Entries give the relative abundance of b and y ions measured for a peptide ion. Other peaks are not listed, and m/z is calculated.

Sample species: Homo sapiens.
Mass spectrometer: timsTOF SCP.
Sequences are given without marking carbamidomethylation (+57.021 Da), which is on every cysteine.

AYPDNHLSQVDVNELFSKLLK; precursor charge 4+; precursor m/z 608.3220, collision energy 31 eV
235.108 [54] <b2>
260.197 [89] <y2>
373.281 [54] <y3>
406.190 [64] <b7++>
489.305 [62] <y8++>
546.327 [78] <y9++>
588.408 [70] <y5>
595.861 [100] <y10++>
702.909 [63] <y12++>
727.339 [71] <b13++>
735.476 [93] <y6>
810.454 [33] <y14++>
848.560 [71] <y7>
977.603 [32] <y8>
1091.646 [26] <y9>
1125.532 [79] <b10>
1190.714 [12] <y10>

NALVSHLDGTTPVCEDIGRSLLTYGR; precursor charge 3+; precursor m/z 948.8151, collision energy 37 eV
232.140 [73] <y2>
299.171 [100] <b3>
395.204 [65] <y3>
398.240 [45] <b4>
485.272 [50] <b5>
568.333 [72] <y10++>
622.331 [72] <b6>
819.917 [64] <y14++>
918.967 [84] <y16++>
1055.515 [64] <y19++>
1206.611 [50] <b12>

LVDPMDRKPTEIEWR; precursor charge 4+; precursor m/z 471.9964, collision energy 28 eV
361.198 [100] <y2>
465.738 [34] <y7++>
490.241 [35] <y3>
577.305 [34] <b10++>
603.325 [43] <y4>
607.836 [46] <y9++>
665.349 [43] <y10++>
730.869 [42] <y11++>
732.367 [55] <y5>
779.396 [55] <y12++>
833.415 [18] <y6>
930.468 [56] <y7>

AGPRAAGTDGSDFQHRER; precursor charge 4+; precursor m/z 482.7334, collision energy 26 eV
304.162 [31] <y2>
363.194 [45] <y5++>
382.220 [38] <b4>
436.728 [100] <y6++>
453.257 [16] <b5>
494.241 [56] <y7++>
524.294 [40] <b6>
537.757 [64] <y8++>
566.268 [71] <y9++>
581.315 [33] <b7>
623.782 [56] <y10++>
666.302 [60] <b14++>
682.363 [46] <b8>
1056.470 [18] <b12>

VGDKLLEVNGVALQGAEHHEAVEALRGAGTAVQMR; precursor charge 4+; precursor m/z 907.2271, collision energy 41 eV
272.124 [60] <b3>
400.219 [74] <b4>
417.219 [56] <y8++>
434.218 [39] <y3>
513.303 [50] <b5>
523.780 [84] <y10++>
598.338 [96] <b12++>
604.324 [61] <y5>
626.387 [100] <b6>
680.362 [67] <y13++>
729.896 [84] <y14++>
755.430 [24] <b7>
762.393 [88] <y7>
765.414 [29] <y15++>
854.498 [9] <b8>
890.451 [29] <y9>
1025.563 [29] <b10>

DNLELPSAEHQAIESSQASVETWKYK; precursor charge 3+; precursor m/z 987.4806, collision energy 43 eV
230.077 [100] <b2>
472.204 [29] <b4>
624.350 [78] <y4>
771.875 [80] <y13++>
953.509 [53] <y7>
1245.119 [57] <y22++>

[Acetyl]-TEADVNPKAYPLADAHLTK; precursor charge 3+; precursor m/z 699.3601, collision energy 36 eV
273.108 [59] <b2>
342.687 [79] <y6++>
344.145 [47] <b3>
361.245 [51] <y3>
434.748 [41] <y8++>
459.172 [42] <b4>
483.274 [100] <y9++>
498.303 [35] <y4>
558.241 [68] <b5>
569.341 [73] <y5>
684.367 [38] <y6>
755.405 [29] <y7>
764.370 [69] <b14++>
819.454 [73] <y15++>
868.489 [35] <y8>
876.968 [30] <y16++>
912.486 [52] <y17++>
965.541 [42] <y9>
968.468 [41] <b9>
1128.605 [10] <y10>
1199.642 [27] <y11>

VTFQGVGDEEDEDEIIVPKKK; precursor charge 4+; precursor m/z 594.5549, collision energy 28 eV
201.123 [30] <b2>
275.208 [22] <y2>
300.216 [65] <y5++>
403.303 [47] <y3>
477.821 [42] <y8++>
500.355 [54] <y4>
533.272 [37] <b5>
535.334 [50] <y9++>
599.424 [6] <y5>
599.856 [100] <y10++>
632.340 [18] <b6>
657.369 [46] <y11++>
689.362 [24] <b7>
712.508 [17] <y6>
721.891 [43] <y12++>
804.389 [20] <b8>
825.592 [24] <y7>
843.925 [23] <y14++>
872.436 [36] <y15++>
933.431 [44] <b9>
954.635 [30] <y8>
1069.662 [6] <y9>
1198.704 [22] <y10>